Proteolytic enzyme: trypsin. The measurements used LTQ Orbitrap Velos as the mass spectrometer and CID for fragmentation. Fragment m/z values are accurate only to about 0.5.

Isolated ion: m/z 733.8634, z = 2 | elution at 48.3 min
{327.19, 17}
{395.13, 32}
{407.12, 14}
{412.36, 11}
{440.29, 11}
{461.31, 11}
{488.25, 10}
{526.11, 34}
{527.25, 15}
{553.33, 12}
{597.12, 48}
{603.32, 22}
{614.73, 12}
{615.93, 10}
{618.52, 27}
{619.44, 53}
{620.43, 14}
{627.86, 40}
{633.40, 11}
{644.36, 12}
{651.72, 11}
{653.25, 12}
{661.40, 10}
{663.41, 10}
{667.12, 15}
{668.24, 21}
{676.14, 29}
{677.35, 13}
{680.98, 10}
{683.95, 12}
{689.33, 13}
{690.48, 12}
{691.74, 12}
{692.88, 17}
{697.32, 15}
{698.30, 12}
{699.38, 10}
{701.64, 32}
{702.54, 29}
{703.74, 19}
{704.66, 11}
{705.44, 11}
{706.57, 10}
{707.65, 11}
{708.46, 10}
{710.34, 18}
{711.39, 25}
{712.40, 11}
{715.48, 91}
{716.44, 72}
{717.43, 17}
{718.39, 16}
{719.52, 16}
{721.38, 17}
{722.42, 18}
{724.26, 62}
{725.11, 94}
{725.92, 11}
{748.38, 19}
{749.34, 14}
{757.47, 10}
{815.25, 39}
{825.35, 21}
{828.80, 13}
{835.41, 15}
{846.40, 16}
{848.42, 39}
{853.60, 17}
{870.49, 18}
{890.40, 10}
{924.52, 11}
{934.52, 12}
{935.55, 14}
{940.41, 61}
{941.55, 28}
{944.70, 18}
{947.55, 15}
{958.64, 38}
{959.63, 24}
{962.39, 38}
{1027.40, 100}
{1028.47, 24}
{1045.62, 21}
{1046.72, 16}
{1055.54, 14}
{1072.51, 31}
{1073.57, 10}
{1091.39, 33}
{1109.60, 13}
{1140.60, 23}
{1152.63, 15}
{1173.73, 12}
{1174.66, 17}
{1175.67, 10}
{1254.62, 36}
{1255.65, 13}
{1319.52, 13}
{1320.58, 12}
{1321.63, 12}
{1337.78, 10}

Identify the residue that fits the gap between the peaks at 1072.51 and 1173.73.
With a residue mass of 101.05, threonine (T) matches the gap of 101.22.

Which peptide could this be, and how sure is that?
IVNLSDDIAMTM(+15.99)K
Match confidence: 99%
Other possibilities: none close

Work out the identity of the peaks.
395.13 (y3), 526.11 (y4), 597.12 (y5), 710.34 (y6), 825.35 (y7), 940.41 (y8), 1027.40 (y9), 1140.60 (y10), 1254.62 (y11), 627.86 (y11++), 327.19 (b3), 440.29 (b4), 757.47 (b7), 870.49 (b8), 1072.51 (b10), 1173.73 (b11), 924.52 (b9-NH3), 1055.54 (b10-NH3), 412.36 (a4), 725.11 (precursor-H2O++), 1028.47 (y9 isotope), 1073.57 (b10 isotope), 1255.65 (y11 isotope)